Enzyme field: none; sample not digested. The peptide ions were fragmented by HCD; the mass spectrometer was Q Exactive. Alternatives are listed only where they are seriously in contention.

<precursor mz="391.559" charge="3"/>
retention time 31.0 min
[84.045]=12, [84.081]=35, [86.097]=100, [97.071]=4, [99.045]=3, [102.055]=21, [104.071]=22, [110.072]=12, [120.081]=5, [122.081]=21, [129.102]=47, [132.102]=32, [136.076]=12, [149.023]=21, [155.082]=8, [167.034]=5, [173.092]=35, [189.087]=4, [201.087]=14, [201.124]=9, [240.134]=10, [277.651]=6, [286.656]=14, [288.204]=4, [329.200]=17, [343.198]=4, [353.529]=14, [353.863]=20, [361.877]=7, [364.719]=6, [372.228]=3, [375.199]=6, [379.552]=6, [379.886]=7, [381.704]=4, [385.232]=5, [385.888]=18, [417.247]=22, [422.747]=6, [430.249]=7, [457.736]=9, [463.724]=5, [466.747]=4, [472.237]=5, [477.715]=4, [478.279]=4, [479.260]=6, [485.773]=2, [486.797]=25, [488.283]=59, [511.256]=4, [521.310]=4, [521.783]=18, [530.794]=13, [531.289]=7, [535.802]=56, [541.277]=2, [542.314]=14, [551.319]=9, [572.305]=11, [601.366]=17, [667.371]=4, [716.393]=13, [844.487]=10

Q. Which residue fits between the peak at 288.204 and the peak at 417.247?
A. The gap amounts to 129.043; the matching residue is glutamate (E) at residue mass 129.043.

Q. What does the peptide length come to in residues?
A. Residues: 10.

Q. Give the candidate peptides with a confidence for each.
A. {"AEKKDIAERL": 0.99}

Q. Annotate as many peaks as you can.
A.
- imm(E-H2O), 84.045
- imm(K-NH3), 84.081
- imm(L/I), 86.097
- imm(E), 102.055
- y(1), 132.102
- a(2), 173.092
- b(2), 201.087
- b(5)-H2O++, 277.651
- b(5)++, 286.656
- y(2), 288.204
- b(6)++, 343.198
- int KKD, 372.228
- parent-NH3+++, 385.888
- y(3), 417.247
- y(7)++, 422.747
- y(8)-NH3++, 478.279
- y(8)++, 486.797
- y(4), 488.283
- y(9)-H2O++, 542.314
- y(9)++, 551.319
- b(5), 572.305
- y(5), 601.366
- y(6), 716.393
- y(7), 844.487

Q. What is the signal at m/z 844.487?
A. The peak at m/z 844.487 is assigned to y(7), which represents the last 7 residues (KDIAERL), charge 1+.

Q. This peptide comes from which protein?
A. Uncharacterized protein KIAA0513 (KIAA0513, O60268), residues 221 to 230.

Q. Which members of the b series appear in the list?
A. b2, b5 and b6.